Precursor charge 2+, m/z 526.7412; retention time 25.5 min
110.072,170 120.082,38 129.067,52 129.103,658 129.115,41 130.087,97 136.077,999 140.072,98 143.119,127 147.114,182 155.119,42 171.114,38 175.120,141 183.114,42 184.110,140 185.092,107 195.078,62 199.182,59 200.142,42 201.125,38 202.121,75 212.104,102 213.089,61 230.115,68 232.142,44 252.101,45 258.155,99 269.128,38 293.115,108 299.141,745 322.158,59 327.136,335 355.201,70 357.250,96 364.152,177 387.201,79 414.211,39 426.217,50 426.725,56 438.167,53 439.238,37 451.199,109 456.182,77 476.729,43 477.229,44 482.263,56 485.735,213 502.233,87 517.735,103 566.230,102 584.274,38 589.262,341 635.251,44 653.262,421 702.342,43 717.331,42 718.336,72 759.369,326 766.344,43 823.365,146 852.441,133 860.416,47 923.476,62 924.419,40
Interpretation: QTGLSDEM(+15.99)R (0.99)
Elemental formula: C40H69N13O18S
Calculated mass: 1051.4604 Da
Matched intensity: 35%
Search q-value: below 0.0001
Source protein: Piwi-like protein Siwi (Siwi, A8D8P8)
Residues: 425-433
Species: Bombyx mori
Observed mass: 1051.468 Da
Ions assigned:
129.115  imm. R
175.120  y1
202.121  a2
212.104  b2-H2O
213.089  b2-NH3
230.115  b2
269.128  b3-H2O
322.158  y2
327.136  y5^2+
387.201  y3-CH4SO
451.199  y3
502.233  y4-CH4SO
517.735  precursor-H2O^2+
566.230  y4
584.274  b6-H2O
589.262  y5-CH4SO
635.251  y5-H2O
653.262  y5
759.369  y7-CH4SO
766.344  y6
823.365  y7
860.416  y8-CH4SO
924.419  y8

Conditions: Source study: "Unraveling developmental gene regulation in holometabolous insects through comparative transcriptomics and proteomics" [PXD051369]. Organism(s): Bombyx mori. Recorded for this sample: material: whole animal; time: egg, freshly laid (white); stage: egg. The proteins underwent trypsin digestion. The mass spectrometer used was Orbitrap Exploris 480, with HCD as the fragmentation method.